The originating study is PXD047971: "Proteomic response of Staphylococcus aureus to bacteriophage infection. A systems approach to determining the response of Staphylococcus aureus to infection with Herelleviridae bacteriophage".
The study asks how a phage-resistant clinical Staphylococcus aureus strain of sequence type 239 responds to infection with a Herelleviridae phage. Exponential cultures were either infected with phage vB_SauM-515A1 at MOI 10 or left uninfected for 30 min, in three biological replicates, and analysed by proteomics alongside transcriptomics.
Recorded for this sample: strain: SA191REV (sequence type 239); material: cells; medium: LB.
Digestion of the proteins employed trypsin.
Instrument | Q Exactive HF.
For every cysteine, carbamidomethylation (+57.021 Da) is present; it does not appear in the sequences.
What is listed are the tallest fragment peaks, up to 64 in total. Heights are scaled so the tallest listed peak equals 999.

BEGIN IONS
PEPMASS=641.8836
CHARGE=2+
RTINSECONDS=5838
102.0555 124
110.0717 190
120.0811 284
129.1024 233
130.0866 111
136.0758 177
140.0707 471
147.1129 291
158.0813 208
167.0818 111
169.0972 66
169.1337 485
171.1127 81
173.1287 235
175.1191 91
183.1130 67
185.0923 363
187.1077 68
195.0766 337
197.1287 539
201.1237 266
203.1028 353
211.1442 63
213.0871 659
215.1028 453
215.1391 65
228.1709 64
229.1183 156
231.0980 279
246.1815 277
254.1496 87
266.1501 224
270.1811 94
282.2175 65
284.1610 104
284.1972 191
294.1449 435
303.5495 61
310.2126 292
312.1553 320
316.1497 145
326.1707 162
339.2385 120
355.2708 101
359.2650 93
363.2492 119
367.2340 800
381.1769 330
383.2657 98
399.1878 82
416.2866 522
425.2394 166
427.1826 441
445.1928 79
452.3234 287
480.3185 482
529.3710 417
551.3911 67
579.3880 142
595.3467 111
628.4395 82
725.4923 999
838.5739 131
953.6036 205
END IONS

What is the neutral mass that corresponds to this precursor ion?
The expression (m/z − 1.00728) × 2 evaluates to 1281.753 Da.

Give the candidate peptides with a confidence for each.
ETVDLPVIGIVK
How sure: 0.99

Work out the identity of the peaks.
147.1129 (y1); 246.1815 (y2); 359.2650 (y3); 416.2866 (y4); 529.3710 (y5); 628.4395 (y6); 725.4923 (y7); 363.2492 (y7^2); 838.5739 (y8); 953.6036 (y9); 231.0980 (b2); 445.1928 (b4); 129.1024 (y1-H2O); 130.0866 (y1-NH3); 228.1709 (y2-H2O); 213.0871 (b2-H2O); 312.1553 (b3-H2O); 427.1826 (b4-H2O); 102.0555 (a1); 203.1028 (a2); 270.1811 (int(VIG)); 284.1972 (int(IGI)); 310.2126 (int(LPV)); 316.1497 (int(TVD)); 326.1707 (int(DLP)); 367.2340 (int(PVIG)); 383.2657 (int(VIGI)); 425.2394 (int(VDLP)); 480.3185 (int(PVIGI)); 579.3880 (int(PVIGIV))

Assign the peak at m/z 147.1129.
The signal at m/z 147.1129 is annotated y1: the last residue (K), charge 1+.

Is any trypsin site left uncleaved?
None were missed.

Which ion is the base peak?
m/z 725.4923 is assigned as y7, that is, the last 7 residues (PVIGIVK), charge 1+.